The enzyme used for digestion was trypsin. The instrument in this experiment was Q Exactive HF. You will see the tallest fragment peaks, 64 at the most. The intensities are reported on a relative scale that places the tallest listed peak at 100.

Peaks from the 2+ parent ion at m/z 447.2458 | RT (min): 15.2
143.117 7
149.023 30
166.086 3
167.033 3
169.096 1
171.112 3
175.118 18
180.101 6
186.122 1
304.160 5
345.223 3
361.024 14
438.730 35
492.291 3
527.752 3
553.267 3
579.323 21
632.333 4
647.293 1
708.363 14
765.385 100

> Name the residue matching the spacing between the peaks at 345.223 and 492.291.
With a residue mass of 147.068, phenylalanine (F) matches the gap of 147.068.

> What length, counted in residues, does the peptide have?
Peptide length = 8 residues.

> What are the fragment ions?
* 175.118 = y1 +R
* 345.223 = y3 +VA
* 492.291 = y4 +F
* 579.323 = y5 +S
* 708.363 = y6 +E
* 765.385 = y7 +G
* 186.122 = b2 +KG
* 169.096 = b2-17
* 438.730 = precursor-17^2+
* 143.117 = internal-VA-28
* 171.112 = internal-VA

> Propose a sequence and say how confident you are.
KGESFVAR
How sure: firm, 99%
Also possible: none

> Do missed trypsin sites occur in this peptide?
The sequence shows 1: after K1.